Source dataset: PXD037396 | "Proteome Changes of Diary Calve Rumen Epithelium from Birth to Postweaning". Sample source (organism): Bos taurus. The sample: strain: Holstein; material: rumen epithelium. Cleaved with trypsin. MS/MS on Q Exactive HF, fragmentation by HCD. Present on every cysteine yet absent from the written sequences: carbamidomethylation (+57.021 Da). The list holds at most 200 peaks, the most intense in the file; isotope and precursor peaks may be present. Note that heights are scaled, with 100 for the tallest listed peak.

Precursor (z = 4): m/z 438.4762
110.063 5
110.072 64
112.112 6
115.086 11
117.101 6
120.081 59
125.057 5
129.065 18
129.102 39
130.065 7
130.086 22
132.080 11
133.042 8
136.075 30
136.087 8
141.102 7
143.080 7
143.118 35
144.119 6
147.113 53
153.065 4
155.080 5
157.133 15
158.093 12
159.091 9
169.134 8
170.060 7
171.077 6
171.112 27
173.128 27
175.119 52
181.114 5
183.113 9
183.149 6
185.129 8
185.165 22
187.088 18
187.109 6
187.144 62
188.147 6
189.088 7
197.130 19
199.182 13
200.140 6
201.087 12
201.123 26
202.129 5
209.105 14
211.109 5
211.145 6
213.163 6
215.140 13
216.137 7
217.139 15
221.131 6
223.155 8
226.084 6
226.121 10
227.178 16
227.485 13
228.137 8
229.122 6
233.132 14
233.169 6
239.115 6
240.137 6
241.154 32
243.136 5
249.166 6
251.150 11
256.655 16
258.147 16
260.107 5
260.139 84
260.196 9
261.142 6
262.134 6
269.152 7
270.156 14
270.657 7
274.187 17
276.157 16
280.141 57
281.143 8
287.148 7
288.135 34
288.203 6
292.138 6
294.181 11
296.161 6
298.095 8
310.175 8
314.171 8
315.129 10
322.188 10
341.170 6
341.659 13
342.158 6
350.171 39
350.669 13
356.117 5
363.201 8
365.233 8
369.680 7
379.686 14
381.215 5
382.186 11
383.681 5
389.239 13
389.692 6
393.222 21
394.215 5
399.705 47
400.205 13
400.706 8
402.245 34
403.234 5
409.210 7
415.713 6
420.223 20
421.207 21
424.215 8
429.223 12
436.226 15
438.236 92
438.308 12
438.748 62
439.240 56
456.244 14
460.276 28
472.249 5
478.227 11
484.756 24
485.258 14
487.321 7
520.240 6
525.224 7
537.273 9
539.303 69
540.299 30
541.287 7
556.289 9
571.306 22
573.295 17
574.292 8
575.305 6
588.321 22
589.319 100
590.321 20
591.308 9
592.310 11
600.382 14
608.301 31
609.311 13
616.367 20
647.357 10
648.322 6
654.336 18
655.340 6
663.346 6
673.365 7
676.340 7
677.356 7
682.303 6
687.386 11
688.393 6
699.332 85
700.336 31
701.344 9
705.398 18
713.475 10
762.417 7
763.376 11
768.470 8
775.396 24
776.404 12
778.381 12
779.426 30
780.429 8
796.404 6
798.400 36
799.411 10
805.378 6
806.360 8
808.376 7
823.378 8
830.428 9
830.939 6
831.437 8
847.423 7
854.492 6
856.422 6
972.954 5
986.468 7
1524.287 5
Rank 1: AAHIFNEGLVCHQVR [high]
From protein: Myosin IB (MYO1B, A0ABI0NT79)
Protein positions: 674-688
Taxon: Bos taurus
Observed mass: 1749.876 Da
Residues the ladder does not order: none
What each peak is: 110.072: Imm-H, 115.086: a2, 120.081: Imm-F, 133.042: Imm-C(cam), 143.080: b2, 158.093: y1-NH3, 175.119: y1, 262.134: b3-H2O, 270.156: y4 2+, 270.657: y4 2+ 13C, 274.187: y2, 280.141: b3, 281.143: b3 13C, 322.188: int. AHI, 341.659: y5-NH3 2+, 342.158: y5-NH3 2+ 13C, 350.171: y5 2+, 350.669: y5 2+ 13C, 383.681: b7-NH3 2+, 393.222: b4, 399.705: y6 2+, 400.205: y6 2+ 13C, 400.706: y6 2+ 13C2, 402.245: y3, 456.244: y7 2+, 484.756: y8 2+, 485.258: y8 2+ 13C, 525.224: int. VCHQ, 539.303: y4, 540.299: b5, 654.336: b6, 655.340: b6 13C, 682.303: y5-NH3, 699.332: y5, 700.336: y5 13C, 701.344: y5 13C2, 796.404: y13-NH3 2+, 798.400: y6, 823.378: b8-NH3